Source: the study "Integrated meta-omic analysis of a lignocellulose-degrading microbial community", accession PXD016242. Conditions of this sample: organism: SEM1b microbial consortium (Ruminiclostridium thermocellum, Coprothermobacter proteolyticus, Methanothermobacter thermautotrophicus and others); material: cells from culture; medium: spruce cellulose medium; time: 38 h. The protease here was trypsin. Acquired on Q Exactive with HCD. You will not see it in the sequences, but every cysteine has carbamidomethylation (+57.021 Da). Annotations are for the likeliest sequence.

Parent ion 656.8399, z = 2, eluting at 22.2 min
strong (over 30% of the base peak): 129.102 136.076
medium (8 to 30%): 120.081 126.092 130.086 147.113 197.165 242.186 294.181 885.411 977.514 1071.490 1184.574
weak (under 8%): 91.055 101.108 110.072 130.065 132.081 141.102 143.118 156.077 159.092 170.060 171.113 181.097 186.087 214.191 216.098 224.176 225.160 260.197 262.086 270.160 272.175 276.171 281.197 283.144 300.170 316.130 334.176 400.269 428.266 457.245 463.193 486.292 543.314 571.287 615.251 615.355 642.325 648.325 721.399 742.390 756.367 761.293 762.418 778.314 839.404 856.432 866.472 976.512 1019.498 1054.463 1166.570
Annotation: 147.113: y1 +K, 294.181: y2 +F, 457.245: y3 +Y, 571.287: y4 +N, 642.325: y5 +A, 756.367: y6 +N, 885.411: y7 +E, 1071.490: y8 +W, 1184.574: y9 +L, 242.186: b2 +KL, 428.266: b3 +W, 742.390: b6 +ENA, 856.432: b7 +N, 1019.498: b8 +Y, 1166.570: b9 +F, 129.102: y1-H2O, 130.086: y1-NH3, 276.171: y2-H2O, 1054.463: y8-NH3, 224.176: b2-H2O, 225.160: b2-NH3, 839.404: b7-NH3, 101.108: a1, 214.191: a2, 400.269: a3, 648.325: p-NH3++, 186.087: int. NA, 272.175: int. LW-CO, 300.170: int. LW, 316.130: int. WE, 463.193: int. NANY, 120.081: immonium F, 136.076: immonium Y, 159.092: immonium W
Peptide candidates:
1. KLWENANYFK [near certain]
Modifications: none
Theoretical neutral mass: 1311.6612 Da
Mass error: +3.1 ppm
Bonds covered: 9 of 9
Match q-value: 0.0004
Measured neutral mass: 1311.665 Da
Stretches of unproven order: none